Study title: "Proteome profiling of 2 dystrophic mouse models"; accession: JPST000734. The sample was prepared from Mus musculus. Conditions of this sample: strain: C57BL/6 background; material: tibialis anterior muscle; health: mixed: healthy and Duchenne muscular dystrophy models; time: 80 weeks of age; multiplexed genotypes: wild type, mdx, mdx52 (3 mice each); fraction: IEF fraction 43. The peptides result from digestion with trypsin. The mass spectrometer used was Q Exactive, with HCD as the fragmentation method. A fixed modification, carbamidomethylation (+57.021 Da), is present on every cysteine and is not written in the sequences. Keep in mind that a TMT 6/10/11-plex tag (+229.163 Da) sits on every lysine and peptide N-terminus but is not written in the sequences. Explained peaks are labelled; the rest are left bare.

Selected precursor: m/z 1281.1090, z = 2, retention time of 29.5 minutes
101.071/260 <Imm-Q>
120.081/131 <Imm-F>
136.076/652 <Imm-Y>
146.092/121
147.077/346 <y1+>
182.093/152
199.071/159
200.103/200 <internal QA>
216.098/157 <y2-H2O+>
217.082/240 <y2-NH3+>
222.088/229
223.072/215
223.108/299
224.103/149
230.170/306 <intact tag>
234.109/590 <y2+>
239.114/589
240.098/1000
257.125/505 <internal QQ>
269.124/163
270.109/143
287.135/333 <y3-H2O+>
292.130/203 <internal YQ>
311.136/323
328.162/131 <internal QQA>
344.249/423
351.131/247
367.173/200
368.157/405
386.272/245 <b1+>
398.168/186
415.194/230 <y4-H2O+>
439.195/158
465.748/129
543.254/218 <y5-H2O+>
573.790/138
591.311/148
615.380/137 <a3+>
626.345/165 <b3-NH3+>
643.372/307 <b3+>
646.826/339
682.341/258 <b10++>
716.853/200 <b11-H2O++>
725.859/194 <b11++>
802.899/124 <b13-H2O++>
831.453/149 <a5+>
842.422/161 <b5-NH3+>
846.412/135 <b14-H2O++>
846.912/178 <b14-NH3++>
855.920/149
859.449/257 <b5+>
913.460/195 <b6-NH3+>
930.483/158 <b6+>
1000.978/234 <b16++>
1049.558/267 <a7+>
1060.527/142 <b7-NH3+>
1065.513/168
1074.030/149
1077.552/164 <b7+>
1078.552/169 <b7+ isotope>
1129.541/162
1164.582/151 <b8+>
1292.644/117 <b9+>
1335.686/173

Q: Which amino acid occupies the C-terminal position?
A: The residue is glutamine (Q).

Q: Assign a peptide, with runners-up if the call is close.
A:
1) RQESEAFSQASATSYQQQASQ | 99%

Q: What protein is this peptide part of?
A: Myomesin-1 (Myom1, Q62234), residues 55 to 75.

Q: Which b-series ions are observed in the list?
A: b1, b3, b5, b6, b7, b8, b9, b10, b11 and b16.